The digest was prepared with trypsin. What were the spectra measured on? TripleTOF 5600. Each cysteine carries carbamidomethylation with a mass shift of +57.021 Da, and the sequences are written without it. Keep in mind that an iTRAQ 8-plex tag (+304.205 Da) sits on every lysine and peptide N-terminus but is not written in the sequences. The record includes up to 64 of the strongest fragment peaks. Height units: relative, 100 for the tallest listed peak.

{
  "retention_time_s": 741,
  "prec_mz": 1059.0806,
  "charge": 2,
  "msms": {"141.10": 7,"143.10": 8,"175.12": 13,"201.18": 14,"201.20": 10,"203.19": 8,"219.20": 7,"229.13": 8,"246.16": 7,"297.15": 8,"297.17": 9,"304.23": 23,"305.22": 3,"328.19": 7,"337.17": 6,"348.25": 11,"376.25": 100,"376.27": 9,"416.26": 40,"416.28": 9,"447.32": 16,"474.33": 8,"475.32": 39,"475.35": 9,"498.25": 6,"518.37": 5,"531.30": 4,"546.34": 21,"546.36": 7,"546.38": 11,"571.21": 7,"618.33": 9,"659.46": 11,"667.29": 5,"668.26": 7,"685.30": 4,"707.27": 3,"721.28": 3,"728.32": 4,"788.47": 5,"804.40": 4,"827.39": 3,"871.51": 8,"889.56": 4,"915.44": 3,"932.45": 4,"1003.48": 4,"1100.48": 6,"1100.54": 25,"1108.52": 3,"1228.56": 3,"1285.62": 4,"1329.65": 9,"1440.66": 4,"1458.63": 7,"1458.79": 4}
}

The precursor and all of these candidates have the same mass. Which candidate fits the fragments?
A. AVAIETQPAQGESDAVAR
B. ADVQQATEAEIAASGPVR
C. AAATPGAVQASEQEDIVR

Best fit: A
Per candidate, the matched b and y ions number 13 for A, 2 for B and 2 for C.

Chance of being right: 0.99
Fragment assignments:
y1+ 175.12
y2+ 246.16
y4+ 416.26
y5+ 531.30
y6+ 618.33
y8+ 804.40
y9+ 932.45
y10+ 1003.48
y11+ 1100.54
y13+ 1329.65
b1+ 376.25
b2+ 475.32
b3+ 546.36
b4+ 659.46
b5+ 788.47
y2-NH3+ 229.13
y9-NH3+ 915.44
y14-H2O+ 1440.66
b6-H2O+ 871.51
a1+ 348.25
a2+ 447.32
a3+ 518.37